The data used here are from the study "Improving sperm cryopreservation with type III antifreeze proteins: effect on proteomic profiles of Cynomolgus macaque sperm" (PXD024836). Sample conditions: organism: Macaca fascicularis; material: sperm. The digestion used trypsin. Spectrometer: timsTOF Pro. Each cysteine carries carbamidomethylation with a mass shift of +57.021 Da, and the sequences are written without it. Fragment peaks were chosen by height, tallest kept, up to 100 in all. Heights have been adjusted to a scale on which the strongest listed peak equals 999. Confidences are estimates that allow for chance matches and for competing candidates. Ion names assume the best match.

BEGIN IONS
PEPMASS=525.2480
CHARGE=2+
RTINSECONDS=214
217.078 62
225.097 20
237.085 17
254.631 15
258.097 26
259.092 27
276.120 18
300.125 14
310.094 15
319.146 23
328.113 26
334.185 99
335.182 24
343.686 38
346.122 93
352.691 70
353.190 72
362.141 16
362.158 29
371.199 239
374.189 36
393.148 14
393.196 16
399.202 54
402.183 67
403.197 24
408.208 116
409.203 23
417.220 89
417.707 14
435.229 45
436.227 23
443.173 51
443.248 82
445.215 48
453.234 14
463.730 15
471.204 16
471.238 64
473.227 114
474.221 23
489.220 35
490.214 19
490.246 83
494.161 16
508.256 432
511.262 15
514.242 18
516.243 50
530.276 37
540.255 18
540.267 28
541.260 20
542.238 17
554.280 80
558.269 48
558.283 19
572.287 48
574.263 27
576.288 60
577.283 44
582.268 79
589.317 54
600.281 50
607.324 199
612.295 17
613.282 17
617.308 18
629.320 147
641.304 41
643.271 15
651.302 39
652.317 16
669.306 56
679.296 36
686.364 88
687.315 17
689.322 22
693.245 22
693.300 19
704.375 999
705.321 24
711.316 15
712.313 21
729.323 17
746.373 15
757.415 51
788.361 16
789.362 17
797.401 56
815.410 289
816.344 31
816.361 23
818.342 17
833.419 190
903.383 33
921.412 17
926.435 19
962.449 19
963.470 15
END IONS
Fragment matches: b2 (217.08), int. HS (225.10), y4^2 (254.63), int. EE (259.09), b3-18 (328.11), int. PVH (334.19), y6-18^2 (343.69), b3 (346.12), y6^2 (352.69), y3-18 (353.19), y3 (371.20), int. VHH (374.19), y7-18^2 (408.21), b4 (443.17), int. PVHH (471.24), y4-18 (490.25), y4 (508.26), a5 (514.24), parent-18^2 (516.24), b5 (542.24), int. PVHHS (558.27), y5-18 (589.32), y5 (607.32), a6 (651.30), b6 (679.30), y6-18 (686.36), y6 (704.38), a7 (788.36), a7 isotope (789.36), y7-18 (815.41), b7 (816.36), y7 (833.42), b8 (903.38), y8 (962.45)
Proposed peptides:
  SEEPVHHSK, 99%
Mods: none
Calculated mass: 1048.4938 Da
Precursor mass error: -11.7 ppm
Explained intensity: 63%
Termini: one end was not made by the enzyme
Residues the ladder does not order: none